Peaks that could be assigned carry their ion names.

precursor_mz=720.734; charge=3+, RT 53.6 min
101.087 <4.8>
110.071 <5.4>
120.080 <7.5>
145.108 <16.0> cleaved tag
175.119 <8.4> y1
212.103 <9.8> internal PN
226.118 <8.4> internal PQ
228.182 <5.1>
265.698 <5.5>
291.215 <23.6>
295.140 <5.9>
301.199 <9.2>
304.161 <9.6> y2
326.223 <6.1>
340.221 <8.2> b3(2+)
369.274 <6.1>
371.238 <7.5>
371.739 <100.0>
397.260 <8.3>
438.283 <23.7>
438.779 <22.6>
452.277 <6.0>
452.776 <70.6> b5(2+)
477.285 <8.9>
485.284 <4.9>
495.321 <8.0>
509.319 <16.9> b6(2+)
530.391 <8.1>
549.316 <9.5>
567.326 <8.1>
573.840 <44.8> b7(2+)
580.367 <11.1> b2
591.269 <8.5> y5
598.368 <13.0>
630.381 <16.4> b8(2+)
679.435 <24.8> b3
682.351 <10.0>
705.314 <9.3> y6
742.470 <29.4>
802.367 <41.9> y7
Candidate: [+144.1021]-YK[+144.1021]VPQLEIVPNSAEER
Conf.: near certain, 99%
Modifications: an iTRAQ 4-plex tag on the N-terminus and an iTRAQ 4-plex tag on K2
Chemical formula: C91[13C]6H158N24[15N]2O29
Calculated mass: 2159.1830 Da
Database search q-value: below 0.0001
Protein match: Alpha-S1-casein (CSN1S1, P02662)
Protein's organism: Bos taurus
Residues the ladder does not order: Y1-K2, P4-Q5, S12-E14

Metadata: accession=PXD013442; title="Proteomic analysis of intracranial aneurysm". This one is from Homo sapiens. Sample details: material: brain vessel tissue; groups in itraq mix: control and three intracranial aneurysm subgroups (pooled). Digestion was done with trypsin. Which instrument and fragmentation? LTQ Orbitrap and HCD.